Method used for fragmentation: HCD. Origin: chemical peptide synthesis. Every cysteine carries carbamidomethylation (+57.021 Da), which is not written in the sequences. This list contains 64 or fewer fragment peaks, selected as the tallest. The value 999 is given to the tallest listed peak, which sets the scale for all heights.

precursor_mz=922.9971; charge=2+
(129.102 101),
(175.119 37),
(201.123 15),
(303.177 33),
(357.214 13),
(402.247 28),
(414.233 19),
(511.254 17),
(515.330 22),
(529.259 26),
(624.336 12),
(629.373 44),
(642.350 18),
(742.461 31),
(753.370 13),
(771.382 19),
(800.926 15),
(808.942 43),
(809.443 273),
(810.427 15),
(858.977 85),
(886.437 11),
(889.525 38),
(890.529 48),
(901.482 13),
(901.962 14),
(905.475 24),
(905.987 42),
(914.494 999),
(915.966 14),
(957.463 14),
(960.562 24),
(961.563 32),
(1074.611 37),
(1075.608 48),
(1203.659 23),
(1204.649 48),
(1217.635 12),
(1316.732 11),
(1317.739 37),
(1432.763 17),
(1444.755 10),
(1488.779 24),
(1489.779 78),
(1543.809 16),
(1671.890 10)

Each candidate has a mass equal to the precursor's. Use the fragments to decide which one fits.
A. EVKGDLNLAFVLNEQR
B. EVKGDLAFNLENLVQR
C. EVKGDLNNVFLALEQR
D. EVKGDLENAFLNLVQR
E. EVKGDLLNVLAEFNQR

(D)
The matched b and y ions number 11 for A, 13 for B, 10 for C, 18 for D and 10 for E.

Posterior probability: 99%
Explained peaks:
175.119  y1
201.123  a2
303.177  y2
357.214  b3
402.247  y3
414.233  b4
511.254  b5-18
515.330  y4
529.259  b5
624.336  b6-18
629.373  y5
642.350  b6
742.461  y6
753.370  b7-18
771.382  b7
808.942  y14(2+)
889.525  y7
914.494  p-17(2+)
960.562  y8
1074.611  y9
1075.608  y9 M+1
1203.659  y10
1316.732  y11
1488.779  y13